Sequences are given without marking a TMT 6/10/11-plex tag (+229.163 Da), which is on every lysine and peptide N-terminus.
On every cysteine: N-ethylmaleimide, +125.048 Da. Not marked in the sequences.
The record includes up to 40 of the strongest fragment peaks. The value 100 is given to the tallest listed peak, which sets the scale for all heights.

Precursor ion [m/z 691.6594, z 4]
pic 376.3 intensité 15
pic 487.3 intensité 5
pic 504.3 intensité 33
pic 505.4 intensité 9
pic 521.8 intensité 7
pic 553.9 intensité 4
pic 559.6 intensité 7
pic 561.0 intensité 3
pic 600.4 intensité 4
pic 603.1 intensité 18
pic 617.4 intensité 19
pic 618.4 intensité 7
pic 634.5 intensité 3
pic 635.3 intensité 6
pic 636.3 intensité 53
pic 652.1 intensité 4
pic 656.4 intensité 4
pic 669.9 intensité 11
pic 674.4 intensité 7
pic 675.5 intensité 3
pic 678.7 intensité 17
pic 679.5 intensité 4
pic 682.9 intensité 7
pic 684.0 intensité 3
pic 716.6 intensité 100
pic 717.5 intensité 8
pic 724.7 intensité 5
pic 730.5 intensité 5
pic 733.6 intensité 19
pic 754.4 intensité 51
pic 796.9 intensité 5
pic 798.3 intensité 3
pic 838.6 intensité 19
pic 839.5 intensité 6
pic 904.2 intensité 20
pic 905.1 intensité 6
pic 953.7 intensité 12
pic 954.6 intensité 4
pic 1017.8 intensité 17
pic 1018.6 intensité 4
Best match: DGKEFAPVYPIMVQLLQK
Estimated confidence: near certain, 99%
Modifications: only the fixed ones | Calculated mass: 2762.6013 Da | Precursor mass error: +2.6 ppm | Cleavages seen: 10 of 17 | Source protein: Conserved oligomeric Golgi complex subunit 5 (Cog5, Q8C0L8) | Location: 806-823 | Species: Mus musculus | Observed mass: 2762.608 Da | Order not shown by the fragments: D1-A6, P7-V8, P10-I11
Explained peaks:
- y1, 376.3
- y2-NH3, 487.3
- y2, 504.3
- y2 iso1, 505.4
- b6²⁺, 553.9
- y3-NH3, 600.4
- y3, 617.4
- y3 iso1, 618.4
- b8²⁺, 652.1
- y4, 730.5
- b9²⁺, 733.6
- b11²⁺, 838.6
- b12²⁺, 904.2
- b13²⁺, 953.7
- b14²⁺, 1017.8

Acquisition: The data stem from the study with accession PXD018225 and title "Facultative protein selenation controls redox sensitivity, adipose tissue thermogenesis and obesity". Origin (species): Mus musculus. Proteolysis: trypsin. MS/MS on LTQ Orbitrap Velos, fragmentation by CID. Fragments were measured at unit resolution, so match them within 0.5 m/z.